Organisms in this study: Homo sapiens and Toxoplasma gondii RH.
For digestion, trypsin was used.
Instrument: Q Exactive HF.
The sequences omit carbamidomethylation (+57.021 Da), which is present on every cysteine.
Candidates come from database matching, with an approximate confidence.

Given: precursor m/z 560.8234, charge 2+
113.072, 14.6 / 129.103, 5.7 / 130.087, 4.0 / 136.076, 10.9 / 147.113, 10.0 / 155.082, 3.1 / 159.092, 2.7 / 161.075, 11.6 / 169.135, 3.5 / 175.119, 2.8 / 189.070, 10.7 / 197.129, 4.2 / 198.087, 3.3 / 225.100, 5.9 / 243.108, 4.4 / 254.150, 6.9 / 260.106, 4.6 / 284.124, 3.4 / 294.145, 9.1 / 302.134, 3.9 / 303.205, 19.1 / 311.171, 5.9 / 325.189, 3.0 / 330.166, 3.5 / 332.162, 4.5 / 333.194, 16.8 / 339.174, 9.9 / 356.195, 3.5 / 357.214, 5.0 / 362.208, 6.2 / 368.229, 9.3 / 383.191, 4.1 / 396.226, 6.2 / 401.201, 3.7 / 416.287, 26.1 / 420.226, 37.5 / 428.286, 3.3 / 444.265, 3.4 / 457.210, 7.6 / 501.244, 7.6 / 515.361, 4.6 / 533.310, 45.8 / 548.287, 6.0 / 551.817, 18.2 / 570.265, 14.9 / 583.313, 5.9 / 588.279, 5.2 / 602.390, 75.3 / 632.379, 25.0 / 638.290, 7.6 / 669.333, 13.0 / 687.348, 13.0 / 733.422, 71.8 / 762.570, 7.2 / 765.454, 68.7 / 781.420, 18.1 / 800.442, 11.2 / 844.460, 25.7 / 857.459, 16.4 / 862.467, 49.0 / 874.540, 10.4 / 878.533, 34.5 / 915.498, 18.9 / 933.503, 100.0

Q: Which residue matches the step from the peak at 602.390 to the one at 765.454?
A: Subtraction gives 163.064, which matches the residue mass of tyrosine (Y) (163.063).

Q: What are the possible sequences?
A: QNLYSVLGVK (confidence 0.99)

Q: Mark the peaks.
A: {"147.113": "y1 +K", "303.205": "y3 +GV", "416.287": "y4 +L", "515.361": "y5 +V", "602.390": "y6 +S", "765.454": "y7 +Y", "878.533": "y8 +L", "243.108": "b2 +QN", "356.195": "b3 +L", "129.103": "y1-H2O", "130.087": "y1-NH3", "225.100": "b2-H2O", "501.244": "b4-H2O", "588.279": "b5-H2O", "687.348": "b6-H2O", "800.442": "b7-H2O", "857.459": "b8-H2O", "551.817": "parent-H2O++", "357.214": "internal-SVLG", "136.076": "immonium Y"}

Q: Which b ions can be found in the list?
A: b2 and b3.

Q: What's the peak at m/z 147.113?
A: The annotation at m/z 147.113 is y1, which stands for the last residue (K), charge 1+.

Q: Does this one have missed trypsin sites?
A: Zero missed sites.